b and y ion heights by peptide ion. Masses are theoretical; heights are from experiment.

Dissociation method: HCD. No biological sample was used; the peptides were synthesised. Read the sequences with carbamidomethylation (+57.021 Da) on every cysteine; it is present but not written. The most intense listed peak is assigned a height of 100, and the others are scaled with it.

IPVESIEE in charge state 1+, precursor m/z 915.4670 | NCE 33
211.14 100 b(2)
277.10 13 y(2)
310.21 43 b(3)
390.19 9 y(3)
439.26 93 b(4)
526.29 100 b(5)
639.37 14 b(6)
802.38 21 y(7)

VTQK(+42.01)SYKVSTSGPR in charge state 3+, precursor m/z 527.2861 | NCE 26
201.12 16 b(2)
329.19 4 y(3)
416.23 10 y(4)
439.24 5 b(7)^2
488.78 3 b(8)^2
497.77 5 y(9)^2
499.29 3 b(4)
517.27 13 y(5)
532.29 2 b(9)^2
541.29 13 y(10)^2
604.30 21 y(6)
626.34 31 y(11)^2
690.37 83 y(12)^2
703.37 11 y(7)
740.89 100 y(13)^2
749.38 3 b(6)
831.47 1 y(8)
877.48 3 b(7)
1081.56 2 y(10)

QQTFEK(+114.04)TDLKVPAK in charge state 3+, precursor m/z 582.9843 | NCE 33
147.11 43 y(1)
218.15 15 y(2)
257.12 6 b(2)
315.20 100 y(3)
328.23 16 y(6)^2
358.17 4 b(3)
414.27 26 y(4)
436.27 5 y(8)^2
542.37 13 y(5)
557.33 31 y(9)^2
621.86 8 y(10)^2
634.28 6 b(5)
655.45 9 y(6)
695.39 18 y(11)^2
745.91 22 y(12)^2
770.48 16 y(7)
871.52 16 y(8)